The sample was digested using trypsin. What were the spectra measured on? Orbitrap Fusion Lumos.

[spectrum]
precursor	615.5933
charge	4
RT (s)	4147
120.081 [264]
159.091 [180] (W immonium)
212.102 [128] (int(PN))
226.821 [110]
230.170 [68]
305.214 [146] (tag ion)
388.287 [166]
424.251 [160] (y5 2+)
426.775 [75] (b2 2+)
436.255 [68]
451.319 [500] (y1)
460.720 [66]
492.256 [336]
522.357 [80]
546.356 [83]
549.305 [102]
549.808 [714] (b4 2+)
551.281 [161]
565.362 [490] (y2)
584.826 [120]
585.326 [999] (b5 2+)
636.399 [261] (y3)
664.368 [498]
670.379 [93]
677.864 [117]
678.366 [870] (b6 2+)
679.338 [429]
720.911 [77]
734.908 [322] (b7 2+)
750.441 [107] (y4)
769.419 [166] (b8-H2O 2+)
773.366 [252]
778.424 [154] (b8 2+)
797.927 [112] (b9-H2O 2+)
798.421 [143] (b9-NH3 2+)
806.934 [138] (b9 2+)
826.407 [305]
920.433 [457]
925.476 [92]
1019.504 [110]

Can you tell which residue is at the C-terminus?
K = lysine.

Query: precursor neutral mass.
2458.344 Da, which is the difference m/z − 1.00728 multiplied by 4.

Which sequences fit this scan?
(tmtpro)-DK(tmtpro)MDAWLSGPNANK(tmtpro) (prob. 99%)
Probably mixed in: (tmtpro)-MDQFVFGSHPYGR (3+), giving 492.256 (y4), 551.281 (b2), 679.338 (b3), 773.366 (y7), 826.407 (b4), 920.433 (y8), 925.476 (b5), 1019.504 (y9)